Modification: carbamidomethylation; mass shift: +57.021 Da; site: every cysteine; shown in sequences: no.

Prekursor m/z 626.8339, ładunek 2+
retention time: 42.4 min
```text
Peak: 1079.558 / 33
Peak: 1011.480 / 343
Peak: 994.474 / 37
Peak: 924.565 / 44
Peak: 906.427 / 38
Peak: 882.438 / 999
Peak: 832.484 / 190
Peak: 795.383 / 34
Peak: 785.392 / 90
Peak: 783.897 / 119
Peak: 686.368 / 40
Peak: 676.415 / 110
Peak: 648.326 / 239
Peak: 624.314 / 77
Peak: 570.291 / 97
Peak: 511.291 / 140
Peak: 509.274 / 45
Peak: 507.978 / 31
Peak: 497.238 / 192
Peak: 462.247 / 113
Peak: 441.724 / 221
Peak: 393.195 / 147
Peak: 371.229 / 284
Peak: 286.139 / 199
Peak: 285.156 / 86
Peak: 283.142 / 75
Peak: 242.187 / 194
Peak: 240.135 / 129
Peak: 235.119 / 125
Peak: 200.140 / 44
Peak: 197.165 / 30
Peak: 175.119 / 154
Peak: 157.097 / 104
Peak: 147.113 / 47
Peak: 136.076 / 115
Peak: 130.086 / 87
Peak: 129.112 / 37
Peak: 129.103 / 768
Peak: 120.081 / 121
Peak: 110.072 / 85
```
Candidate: IKEPHWWTR
Est. probability: 0.99
Other contenders: none found
Theoretical neutral mass: 1251.6513 Da; Precursor mass error: +1.6 ppm; Protein's organism: Homo sapiens; Measured neutral mass: 1251.653 Da; Residues whose order the peaks leave open: W7-T8
Interpreted peaks:
H immonium 110.07
R immonium 129.11
y1+ 175.12
int. PH 235.12
b2+ 242.19
b3+ 371.23
y5++ 393.20
y6++ 441.72
y3+ 462.25
y7-H2O++ 497.24
y8++ 570.29
y4+ 648.33
y5+ 785.39
y6+ 882.44
y7+ 1011.48

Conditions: The origin of the sample is Homo sapiens. Fragmented by HCD.